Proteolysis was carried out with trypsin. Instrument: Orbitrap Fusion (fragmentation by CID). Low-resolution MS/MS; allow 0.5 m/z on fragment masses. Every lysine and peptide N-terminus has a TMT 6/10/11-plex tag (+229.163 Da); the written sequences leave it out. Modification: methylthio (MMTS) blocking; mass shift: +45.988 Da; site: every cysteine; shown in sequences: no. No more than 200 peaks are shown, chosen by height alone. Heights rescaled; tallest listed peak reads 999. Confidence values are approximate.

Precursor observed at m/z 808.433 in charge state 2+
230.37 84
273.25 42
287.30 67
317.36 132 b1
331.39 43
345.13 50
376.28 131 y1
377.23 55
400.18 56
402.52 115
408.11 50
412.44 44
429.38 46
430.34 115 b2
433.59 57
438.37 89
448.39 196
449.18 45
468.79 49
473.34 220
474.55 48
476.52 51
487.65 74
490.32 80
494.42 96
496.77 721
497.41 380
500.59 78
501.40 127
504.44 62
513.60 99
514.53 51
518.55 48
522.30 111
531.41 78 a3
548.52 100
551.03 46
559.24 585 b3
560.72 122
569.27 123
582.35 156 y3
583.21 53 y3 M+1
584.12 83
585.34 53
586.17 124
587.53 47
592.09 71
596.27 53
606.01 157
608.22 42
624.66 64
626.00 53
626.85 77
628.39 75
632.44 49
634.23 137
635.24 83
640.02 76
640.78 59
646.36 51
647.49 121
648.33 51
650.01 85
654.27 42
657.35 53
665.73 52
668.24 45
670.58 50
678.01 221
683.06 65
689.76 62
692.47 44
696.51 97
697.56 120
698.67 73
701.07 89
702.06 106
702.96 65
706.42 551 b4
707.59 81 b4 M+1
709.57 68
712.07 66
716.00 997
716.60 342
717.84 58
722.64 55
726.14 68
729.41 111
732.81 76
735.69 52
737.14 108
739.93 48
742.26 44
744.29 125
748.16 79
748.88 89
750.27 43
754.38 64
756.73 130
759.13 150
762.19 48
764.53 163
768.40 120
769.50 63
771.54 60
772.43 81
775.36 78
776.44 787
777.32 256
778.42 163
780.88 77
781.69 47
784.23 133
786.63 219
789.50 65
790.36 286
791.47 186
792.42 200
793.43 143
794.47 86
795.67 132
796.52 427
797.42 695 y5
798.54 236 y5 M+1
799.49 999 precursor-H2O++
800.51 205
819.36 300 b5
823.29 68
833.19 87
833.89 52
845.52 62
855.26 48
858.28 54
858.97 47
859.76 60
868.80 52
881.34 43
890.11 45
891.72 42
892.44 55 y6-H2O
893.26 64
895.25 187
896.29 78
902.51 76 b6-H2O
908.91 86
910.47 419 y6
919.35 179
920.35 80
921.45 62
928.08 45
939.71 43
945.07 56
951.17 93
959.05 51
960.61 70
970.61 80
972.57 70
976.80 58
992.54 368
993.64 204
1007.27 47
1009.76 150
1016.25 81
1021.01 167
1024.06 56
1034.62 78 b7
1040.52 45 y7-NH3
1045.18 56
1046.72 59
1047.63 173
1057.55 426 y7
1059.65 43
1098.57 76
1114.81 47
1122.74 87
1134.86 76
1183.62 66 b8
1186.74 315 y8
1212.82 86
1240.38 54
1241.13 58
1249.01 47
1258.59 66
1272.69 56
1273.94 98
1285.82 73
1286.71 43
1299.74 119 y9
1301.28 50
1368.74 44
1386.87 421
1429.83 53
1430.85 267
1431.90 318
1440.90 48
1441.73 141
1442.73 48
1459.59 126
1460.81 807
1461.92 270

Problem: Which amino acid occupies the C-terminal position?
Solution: Lysine, written K.

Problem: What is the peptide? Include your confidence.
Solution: SLEFITNCGK - 0.99